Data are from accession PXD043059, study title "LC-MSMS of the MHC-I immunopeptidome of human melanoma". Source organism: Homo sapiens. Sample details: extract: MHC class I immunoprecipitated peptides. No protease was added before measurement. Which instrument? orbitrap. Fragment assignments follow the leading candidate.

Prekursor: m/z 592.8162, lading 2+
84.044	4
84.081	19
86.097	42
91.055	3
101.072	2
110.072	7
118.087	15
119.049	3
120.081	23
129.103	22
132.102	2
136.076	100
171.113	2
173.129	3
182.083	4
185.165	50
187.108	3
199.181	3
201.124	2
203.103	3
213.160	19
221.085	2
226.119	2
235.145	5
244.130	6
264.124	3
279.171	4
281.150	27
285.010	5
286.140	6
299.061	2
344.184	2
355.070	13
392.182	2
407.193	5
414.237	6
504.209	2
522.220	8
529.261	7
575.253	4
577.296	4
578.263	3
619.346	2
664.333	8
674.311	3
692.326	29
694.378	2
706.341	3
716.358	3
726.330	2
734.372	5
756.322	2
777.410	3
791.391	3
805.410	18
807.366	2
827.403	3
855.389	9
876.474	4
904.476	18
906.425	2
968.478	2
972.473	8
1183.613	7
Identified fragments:
imm Y	136.076
a2	185.165
imm L/I	86.097
y2	281.150
b2	213.160
imm K-NH3	84.081
b7	805.410
b8	904.476
y1	118.087
YDKD internal	522.220
y8	972.473
KDAV internal	414.237
DAV internal	286.140
DK internal	244.130
YDK internal	407.193
b6	734.372
b6-H2O	716.358
y7-H2O	791.391
AV internal	171.113
LYD internal	392.182
b5	619.346
y6	694.378
Putative peptide: VLYDKDAVYV, very strong
Chemical formula: C56H85N11O17 | Monoisotopic mass: 1183.6125 Da | Backbone bonds with an ion: 7 of 9 | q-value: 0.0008 | Protein match: Ribosome biogenesis protein BMS1 homolog (BMS1, Q14692) | Neutral mass: 1183.618 Da